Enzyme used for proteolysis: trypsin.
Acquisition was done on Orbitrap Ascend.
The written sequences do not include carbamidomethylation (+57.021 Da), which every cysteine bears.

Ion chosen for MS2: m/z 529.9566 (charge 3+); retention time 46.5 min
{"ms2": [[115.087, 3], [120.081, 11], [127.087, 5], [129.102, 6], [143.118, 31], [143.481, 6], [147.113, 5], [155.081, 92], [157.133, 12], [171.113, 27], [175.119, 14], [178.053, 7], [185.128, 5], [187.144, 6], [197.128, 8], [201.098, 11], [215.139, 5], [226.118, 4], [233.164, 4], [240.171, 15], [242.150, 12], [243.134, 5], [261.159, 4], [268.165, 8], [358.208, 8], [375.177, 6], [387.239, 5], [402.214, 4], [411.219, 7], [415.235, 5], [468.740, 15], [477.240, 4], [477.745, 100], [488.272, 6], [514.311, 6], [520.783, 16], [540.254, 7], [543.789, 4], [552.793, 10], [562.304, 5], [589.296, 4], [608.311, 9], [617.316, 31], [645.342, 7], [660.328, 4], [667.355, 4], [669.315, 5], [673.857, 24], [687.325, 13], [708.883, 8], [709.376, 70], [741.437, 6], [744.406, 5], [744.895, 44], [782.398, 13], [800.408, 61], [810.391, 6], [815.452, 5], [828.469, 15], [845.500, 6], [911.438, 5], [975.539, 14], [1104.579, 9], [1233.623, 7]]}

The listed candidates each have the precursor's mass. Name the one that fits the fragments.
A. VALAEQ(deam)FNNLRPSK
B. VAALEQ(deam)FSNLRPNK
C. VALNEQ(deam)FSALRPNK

The answer is B. The counts of b and y ions that match are 11 for A, 17 for B and 7 for C.

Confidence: very high, 99%
Ions assigned: 709.38 (y12^2); 744.90 (y13^2); 617.32 (y10^2); 143.12 (a2); 171.11 (b2); 673.86 (y11^2); 828.47 (y7); 975.54 (y8); 242.15 (b3); 120.08 (imm(F)); 552.79 (y9^2); 608.31 (y10-H2O^2); 1104.58 (y9); 358.21 (y3); 1233.62 (y10); 514.31 (y4); 741.44 (y6); 488.27 (y8^2); 129.10 (y1-H2O); 147.11 (y1); 261.16 (y2); 543.79 (y9-H2O^2)